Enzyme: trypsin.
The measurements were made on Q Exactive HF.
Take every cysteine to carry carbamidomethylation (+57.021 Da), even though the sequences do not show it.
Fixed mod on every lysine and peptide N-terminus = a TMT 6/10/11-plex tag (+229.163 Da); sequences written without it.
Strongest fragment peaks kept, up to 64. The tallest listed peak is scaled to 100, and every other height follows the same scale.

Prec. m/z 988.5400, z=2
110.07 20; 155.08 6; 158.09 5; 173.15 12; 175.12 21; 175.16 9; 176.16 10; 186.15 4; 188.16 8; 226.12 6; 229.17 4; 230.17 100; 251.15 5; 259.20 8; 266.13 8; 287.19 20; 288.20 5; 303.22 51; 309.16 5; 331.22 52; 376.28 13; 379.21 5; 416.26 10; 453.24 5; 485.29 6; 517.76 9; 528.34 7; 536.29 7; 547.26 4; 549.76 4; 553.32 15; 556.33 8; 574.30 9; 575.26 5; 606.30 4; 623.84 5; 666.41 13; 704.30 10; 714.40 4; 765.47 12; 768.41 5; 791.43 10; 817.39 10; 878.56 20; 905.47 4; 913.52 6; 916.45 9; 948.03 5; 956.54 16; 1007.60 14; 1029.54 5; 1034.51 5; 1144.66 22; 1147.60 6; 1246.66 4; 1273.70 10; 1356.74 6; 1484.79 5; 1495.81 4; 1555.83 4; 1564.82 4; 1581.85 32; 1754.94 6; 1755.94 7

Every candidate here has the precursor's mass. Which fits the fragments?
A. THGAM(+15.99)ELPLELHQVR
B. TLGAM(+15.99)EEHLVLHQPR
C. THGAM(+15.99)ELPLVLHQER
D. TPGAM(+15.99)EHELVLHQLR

D

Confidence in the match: 99%
Ion assignments: imm H = 110.07, int PG = 155.08, y1-17 = 158.09, y1 = 175.12, int PGA = 226.12, whole tag = 230.17, int LH = 251.15, int HQ = 266.13, y2 = 288.20, a1 = 303.22, b1 = 331.22, int LHQ = 379.21, y3 = 416.26, b3 = 485.29, a4 = 528.34, y4-17 = 536.29, b8^2+ = 549.76, y4 = 553.32, b4 = 556.33, b9^2+ = 606.30, y5 = 666.41, y6 = 765.47, b6-64 = 768.41, y7 = 878.56, b7-64 = 905.47, precursor-64^2+ = 956.54, y8 = 1007.60, b8-64 = 1034.51, y9 = 1144.66, b9-64 = 1147.60, b10-64 = 1246.66, y10 = 1273.70, y11-64 = 1356.74, y13-64 = 1484.79, y14-64 = 1581.85